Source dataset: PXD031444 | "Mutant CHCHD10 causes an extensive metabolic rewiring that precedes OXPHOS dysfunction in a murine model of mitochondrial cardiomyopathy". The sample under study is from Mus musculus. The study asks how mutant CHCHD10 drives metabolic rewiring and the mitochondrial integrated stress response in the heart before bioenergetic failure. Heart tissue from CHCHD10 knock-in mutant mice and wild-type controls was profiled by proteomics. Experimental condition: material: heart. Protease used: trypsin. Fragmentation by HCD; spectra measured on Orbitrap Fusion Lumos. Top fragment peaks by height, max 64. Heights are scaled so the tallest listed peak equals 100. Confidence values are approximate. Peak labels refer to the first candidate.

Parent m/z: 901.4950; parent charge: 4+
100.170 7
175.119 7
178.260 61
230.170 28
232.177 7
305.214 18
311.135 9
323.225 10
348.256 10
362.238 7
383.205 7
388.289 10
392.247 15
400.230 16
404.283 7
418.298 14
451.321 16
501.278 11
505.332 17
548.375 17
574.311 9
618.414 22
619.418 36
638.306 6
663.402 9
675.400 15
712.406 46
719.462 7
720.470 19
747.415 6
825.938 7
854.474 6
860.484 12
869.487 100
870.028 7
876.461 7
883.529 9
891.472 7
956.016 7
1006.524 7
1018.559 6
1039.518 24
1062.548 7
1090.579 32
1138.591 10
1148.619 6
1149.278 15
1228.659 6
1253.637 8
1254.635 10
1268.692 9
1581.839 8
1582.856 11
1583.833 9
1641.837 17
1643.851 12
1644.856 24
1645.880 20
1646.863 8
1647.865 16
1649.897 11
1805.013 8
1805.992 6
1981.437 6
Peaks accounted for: y(1)+ 175.12, whole tag 305.21, y(4)-NH3+ 383.21, y(4)+ 400.23, b(1)+ 418.30, y(5)+ 501.28, b(4)+ 675.40, b(8)++ 712.41, y(7)+ 747.42, y(12)++ 854.47, b(11)-NH3++ 891.47, y(9)+ 1039.52, y(23)+++ 1062.55, y(16)++ 1090.58, y(10)+ 1138.59, y(13)+ 1805.01
Peptide call: (tmtpro)-LAADNSK(tmtpro)DPYDPHK(tmtpro)VYEFVTPGAR, confident, 99%
Chemical formula: C145[13C]21H255N35[15N]6O47 | Theoretical neutral mass: 3601.9351 Da | Precursor mass error: +4.4 ppm | Share of listed intensity explained: 25% | Bond coverage: 11 of 23 | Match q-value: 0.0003 | Protein: Interferon regulatory factor 3 (Irf3, P70671) | Residues the ladder does not order: A2-D4, N5-D8, P9-D11, H13-K14, Y16-E17, F18-V19, P21-A23